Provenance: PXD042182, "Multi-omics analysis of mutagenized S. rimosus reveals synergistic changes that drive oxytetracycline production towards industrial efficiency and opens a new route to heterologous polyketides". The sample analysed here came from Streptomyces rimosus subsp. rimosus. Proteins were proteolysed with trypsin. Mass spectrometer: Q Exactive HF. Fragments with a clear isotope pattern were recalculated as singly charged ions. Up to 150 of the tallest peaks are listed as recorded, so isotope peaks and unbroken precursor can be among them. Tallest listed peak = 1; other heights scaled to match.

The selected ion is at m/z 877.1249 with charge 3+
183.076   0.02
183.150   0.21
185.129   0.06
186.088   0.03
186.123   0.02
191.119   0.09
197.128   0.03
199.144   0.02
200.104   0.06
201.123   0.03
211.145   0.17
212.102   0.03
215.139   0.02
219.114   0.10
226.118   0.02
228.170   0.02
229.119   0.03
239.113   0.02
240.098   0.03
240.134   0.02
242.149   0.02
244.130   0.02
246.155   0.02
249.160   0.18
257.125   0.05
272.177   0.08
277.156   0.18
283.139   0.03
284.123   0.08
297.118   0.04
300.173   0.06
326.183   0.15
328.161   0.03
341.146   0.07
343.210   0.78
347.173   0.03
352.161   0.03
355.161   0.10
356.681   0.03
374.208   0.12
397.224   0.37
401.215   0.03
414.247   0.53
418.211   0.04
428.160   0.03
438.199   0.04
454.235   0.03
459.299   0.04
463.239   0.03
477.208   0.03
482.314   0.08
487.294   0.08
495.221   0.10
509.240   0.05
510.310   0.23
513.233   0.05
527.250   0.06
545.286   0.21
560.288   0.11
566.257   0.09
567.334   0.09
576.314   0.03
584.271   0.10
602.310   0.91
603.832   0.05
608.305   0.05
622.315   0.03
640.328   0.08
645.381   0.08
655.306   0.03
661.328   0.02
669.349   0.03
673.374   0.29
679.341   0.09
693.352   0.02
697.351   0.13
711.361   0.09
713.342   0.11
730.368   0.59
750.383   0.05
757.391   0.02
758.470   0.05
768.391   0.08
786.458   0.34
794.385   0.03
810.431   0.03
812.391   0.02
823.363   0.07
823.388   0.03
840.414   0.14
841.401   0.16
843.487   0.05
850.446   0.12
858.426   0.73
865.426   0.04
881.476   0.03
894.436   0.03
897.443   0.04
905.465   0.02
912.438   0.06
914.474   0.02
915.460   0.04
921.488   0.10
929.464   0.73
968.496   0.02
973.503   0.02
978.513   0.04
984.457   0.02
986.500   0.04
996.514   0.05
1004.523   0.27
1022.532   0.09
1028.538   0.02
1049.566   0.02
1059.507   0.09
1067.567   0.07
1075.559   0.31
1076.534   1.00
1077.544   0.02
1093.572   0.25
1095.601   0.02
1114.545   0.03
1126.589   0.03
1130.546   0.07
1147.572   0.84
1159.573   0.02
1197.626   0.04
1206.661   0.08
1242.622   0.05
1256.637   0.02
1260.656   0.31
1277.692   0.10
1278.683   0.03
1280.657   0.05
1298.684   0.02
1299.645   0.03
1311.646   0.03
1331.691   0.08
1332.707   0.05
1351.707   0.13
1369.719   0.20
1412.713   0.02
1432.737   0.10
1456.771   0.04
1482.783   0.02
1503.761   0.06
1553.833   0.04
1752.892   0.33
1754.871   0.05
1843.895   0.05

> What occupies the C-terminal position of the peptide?
Residue: arginine (R).

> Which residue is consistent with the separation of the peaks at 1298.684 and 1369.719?
gap=71.035; residue=alanine (A); residue mass=71.037

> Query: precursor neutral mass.
With 1.00728 as the proton mass, (m/z − 1.00728) × 3 = 2628.353 Da.

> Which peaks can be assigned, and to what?
246.155 is y2 +AR, 343.210 is y3 +P, 414.247 is y4 +A, 545.286 is y5 +M, 602.310 is y6 +G, 730.368 is y7 +Q, 858.426 is y8 +Q, 929.464 is y9 +A, 1076.534 is y10 +F, 1147.572 is y11 +A, 1260.656 is y12 +I, 1331.691 is y13 +A, 1432.737 is y14 +T, 277.156 is b2 +YL, 374.208 is b3 +P, 487.294 is b4 +I, 673.374 is b5 +W, 786.458 is b6 +I, 1126.589 is b10, 1197.626 is b11 +A, 1298.684 is b12 +T, 1369.719 is b13 +A, 1553.833 is b15 +IA, 326.183 is y3-NH3, 397.224 is y4-NH3, 713.342 is y7-NH3, 841.401 is y8-NH3, 912.438 is y9-NH3, 1059.507 is y10-NH3, 1130.546 is y11-NH3, 622.315 is y12-NH3²⁺, 1351.707 is b13-H2O, 249.160 is a2, 459.299 is a4, 645.381 is a5, 183.150 is int. LP-CO, 185.129 is int. AI, 186.088 is int. QG, 191.119 is int. AF-CO, 200.104 is int. AQ, 211.145 is int. LP, 212.102 is int. GPG, 219.114 is int. AF, 226.118 is int. ATA-H2O, 240.134 is int. APA, 244.130 is int. ATA, 257.125 is int. QQ, 272.177 is int. IW-CO, 284.123 is int. PGE, 300.173 is int. IW, 328.161 is int. AQQ, 341.146 is int. GPGE, 347.173 is int. FAQ, 355.161 is int. PGEA, 418.211 is int. AFAQ, 510.310 is int. LPIW, 527.250 is int. PGEATA, 567.334 is int. PIWIG, 1077.544 is y10 13C

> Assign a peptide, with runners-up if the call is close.
YLPIWIGPGEATAIAFAQQGMAPAR 99%

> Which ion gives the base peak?
The ion y10 gives the peak at m/z 1076.534; it corresponds to the last 10 residues (FAQQGMAPAR), charge 1+.